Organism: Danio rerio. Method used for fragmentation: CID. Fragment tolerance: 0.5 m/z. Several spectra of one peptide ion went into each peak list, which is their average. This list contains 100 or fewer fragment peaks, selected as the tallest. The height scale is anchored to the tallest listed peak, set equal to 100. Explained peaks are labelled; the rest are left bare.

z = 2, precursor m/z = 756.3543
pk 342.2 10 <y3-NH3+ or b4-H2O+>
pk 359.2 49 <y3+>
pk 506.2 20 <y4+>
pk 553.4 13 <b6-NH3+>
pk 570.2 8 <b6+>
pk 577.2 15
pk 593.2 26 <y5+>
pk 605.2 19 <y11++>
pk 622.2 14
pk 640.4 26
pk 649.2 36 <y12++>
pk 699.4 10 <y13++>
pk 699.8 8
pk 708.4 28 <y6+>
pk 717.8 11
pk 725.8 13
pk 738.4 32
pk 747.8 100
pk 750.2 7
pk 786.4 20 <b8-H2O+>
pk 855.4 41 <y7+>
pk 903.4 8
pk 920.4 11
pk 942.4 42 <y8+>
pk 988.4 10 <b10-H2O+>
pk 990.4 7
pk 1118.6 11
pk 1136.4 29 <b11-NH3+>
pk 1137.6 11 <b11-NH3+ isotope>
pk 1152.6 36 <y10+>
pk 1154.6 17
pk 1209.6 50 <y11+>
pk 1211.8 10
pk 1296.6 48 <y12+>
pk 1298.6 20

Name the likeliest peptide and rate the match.
NTSGPLSFDSFPDK
Reliability: secure, 99%

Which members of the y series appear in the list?
y3, y4, y5, y6, y7, y8, y10, y11, y12 and y13.